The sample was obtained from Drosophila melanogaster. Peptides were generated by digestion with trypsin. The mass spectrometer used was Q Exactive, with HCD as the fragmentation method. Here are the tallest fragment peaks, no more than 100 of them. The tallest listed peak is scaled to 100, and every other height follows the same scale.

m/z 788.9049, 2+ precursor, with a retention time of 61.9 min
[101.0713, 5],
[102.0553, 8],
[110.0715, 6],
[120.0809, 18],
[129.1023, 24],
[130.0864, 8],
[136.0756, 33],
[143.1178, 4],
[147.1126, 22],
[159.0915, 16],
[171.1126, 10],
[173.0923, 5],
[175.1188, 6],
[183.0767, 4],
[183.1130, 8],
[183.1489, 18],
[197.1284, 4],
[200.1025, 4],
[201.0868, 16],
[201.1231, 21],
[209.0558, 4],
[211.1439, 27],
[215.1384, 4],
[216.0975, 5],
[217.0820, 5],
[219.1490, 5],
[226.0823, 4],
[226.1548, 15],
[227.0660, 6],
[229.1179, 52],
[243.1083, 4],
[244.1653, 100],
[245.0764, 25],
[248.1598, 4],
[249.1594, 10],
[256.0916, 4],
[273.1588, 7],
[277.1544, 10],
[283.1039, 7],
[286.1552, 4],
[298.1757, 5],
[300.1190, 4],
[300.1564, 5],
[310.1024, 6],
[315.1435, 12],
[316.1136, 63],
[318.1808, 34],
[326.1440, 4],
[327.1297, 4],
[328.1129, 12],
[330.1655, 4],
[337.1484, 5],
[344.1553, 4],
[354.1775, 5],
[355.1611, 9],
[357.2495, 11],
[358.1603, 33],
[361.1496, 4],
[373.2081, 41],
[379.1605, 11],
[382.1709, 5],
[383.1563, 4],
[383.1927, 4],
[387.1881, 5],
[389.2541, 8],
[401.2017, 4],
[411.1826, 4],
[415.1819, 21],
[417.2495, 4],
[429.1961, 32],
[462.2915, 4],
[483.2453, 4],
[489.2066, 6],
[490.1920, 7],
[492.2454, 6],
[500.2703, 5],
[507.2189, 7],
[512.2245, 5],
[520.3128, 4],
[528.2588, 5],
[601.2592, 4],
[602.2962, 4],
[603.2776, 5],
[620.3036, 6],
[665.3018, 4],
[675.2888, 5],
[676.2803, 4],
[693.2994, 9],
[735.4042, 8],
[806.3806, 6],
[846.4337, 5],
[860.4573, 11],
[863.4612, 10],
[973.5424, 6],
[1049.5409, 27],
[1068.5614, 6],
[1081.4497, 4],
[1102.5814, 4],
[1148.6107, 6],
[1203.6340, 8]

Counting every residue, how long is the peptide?
It contains 13 residues.

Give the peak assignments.
ion	m/z
y1 +K	147.1126
y2 +P	244.1653
y3 +I	357.2495
y4 +Y	520.3128
y6 +NT	735.4042
y7 +Q	863.4612
y8 +W	1049.5409
y9 +V	1148.6107
b2 +ID	229.1179
b3 +E	358.1603
b4 +A	429.1961
y1-H2O	129.1023
y1-NH3	130.0864
y2-H2O	226.1548
y7-NH3	846.4337
b4-H2O	411.1826
a2	201.1231
a3	330.1655
a4	401.2017
EAV internal	300.1564
DEA internal	316.1136
QNT-H2O internal	326.1440
QNT internal	344.1553
NTY-H2O internal	361.1496
NTY internal	379.1605
DEAV internal	415.1819
NTYI internal	492.2454
QNTY internal	507.2189
VWQN internal	528.2588
Imm-Q	101.0713
Imm-E	102.0553
Imm-Y	136.0756
Imm-W	159.0915

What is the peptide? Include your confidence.
IDEAVWQNTYIPK (almost certain)